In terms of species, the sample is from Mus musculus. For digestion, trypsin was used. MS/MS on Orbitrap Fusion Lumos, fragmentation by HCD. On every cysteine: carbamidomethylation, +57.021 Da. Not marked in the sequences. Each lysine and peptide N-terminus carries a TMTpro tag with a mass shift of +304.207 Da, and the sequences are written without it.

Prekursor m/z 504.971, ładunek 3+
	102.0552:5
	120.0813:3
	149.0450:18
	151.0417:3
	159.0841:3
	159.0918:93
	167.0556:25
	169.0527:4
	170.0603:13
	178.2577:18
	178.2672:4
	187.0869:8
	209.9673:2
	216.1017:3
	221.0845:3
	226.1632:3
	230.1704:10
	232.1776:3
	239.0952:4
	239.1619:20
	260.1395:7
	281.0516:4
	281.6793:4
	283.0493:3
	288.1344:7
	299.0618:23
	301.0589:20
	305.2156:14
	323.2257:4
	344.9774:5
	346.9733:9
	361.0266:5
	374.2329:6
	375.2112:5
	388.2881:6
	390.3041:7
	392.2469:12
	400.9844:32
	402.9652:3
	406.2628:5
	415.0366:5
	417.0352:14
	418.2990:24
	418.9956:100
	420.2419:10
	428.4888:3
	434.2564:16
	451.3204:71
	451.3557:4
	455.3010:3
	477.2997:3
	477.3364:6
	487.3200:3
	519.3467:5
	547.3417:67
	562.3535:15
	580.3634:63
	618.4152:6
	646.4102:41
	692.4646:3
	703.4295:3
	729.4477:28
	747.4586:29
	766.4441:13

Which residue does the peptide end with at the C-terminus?
K, that is, lysine.

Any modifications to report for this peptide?
Nope.

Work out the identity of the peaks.
ion	m/z
y1 +K	451.3204
y1++	226.1632
y2 +E	580.3634
y3 +W	766.4441
b1 +L	418.2990
b2 +E	547.3417
b3 +V	646.4102
b4 +T	747.4586
y2-H2O	562.3535
y2-H2O++	281.6793
y3-NH3++	375.2112
b4-H2O	729.4477
a1	390.3041
a2	519.3467
a3	618.4152
internal TW-CO	260.1395
internal TW	288.1344
imm(E)	102.0552
imm(W)	159.0918
whole tag	305.2156

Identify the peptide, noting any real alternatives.
LEVTWEK, confident

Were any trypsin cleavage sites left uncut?
None present.

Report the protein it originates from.
Probable leucine--tRNA ligase, mitochondrial (Lars2, Q8VDC0), residues 632 to 638.

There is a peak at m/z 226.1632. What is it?
For m/z 226.1632, the assignment is y1++: the last residue (K), charge 2+.

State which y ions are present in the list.
y1, y2 and y3.